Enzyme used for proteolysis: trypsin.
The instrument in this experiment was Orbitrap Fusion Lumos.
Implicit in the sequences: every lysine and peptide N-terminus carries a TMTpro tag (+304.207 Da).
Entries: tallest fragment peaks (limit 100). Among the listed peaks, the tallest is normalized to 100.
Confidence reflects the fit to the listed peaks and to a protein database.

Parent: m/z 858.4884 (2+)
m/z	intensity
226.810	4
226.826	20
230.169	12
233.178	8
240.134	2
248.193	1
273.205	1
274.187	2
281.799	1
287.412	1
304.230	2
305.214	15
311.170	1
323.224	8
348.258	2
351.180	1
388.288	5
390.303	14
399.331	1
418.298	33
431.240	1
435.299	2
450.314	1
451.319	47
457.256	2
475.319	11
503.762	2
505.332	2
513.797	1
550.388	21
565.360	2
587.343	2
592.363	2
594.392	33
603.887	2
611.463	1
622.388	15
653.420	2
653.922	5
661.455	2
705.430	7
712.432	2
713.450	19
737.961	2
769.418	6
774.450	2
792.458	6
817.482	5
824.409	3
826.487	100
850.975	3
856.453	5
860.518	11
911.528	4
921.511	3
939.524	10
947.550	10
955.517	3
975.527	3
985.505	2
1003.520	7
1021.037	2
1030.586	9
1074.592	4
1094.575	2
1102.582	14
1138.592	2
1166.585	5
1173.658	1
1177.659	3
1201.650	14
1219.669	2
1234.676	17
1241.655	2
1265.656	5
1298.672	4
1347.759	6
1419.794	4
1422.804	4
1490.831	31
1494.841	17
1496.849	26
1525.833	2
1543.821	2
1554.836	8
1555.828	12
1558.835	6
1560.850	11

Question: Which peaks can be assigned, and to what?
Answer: 451.319 is y1, 550.388 is y2, 713.450 is y3, 860.518 is y4, 947.550 is y5, 1094.575 is y6, 1241.655 is y7, 1298.672 is y8, 418.298 is b1, 475.319 is b2, 622.388 is b3, 769.418 is b4, 856.453 is b5, 1003.520 is b6, 1166.585 is b7, 1265.656 is b8, 1030.586 is y6-CH4SO, 1177.659 is y7-CH4SO, 1234.676 is y8-CH4SO, 792.458 is b5-CH4SO, 939.524 is b6-CH4SO, 985.505 is b6-H2O, 1102.582 is b7-CH4SO, 1201.650 is b8-CH4SO, 390.303 is a1, 594.392 is a3, 975.527 is a6, 1138.592 is a7, 826.487 is precursor-CH4SO++, 305.214 is cleaved tag

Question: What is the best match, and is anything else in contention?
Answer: LGFM(+15.99)SFYVK (0.99)